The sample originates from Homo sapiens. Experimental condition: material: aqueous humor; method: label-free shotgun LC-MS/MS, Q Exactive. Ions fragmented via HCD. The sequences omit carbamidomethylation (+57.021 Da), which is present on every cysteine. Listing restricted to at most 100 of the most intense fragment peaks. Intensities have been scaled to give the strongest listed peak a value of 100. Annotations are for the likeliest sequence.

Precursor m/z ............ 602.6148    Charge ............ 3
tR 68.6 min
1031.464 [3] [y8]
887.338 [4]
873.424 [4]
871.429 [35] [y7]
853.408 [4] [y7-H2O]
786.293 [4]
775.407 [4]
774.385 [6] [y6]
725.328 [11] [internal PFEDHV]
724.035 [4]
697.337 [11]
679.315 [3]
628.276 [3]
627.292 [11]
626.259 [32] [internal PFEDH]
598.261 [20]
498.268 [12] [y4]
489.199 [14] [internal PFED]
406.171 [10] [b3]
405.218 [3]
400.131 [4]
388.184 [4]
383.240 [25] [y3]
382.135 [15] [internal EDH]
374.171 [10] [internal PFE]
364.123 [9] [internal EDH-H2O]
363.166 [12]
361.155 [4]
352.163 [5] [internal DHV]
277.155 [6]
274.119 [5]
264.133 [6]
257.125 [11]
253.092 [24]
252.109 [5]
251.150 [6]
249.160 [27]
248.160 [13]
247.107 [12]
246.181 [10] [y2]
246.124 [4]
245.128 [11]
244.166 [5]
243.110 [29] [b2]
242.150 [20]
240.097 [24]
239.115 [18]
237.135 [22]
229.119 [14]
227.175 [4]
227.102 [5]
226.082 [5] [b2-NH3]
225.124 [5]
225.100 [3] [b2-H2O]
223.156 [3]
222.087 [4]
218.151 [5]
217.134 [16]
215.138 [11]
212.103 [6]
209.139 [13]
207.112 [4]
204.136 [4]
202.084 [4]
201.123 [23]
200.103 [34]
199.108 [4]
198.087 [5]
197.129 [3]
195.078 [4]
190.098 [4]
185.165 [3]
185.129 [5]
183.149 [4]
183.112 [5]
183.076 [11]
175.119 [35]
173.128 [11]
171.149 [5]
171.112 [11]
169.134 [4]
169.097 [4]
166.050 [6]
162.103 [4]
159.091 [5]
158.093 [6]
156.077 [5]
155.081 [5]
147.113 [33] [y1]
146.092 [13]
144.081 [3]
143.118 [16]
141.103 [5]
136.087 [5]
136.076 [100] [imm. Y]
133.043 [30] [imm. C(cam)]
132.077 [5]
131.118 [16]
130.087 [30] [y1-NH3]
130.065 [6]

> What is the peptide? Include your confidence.
(carb)-AQYLQQCPFEDHVK, near certain

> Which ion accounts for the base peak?
m/z 136.076 represents imm. Y, namely the immonium ion of tyrosine.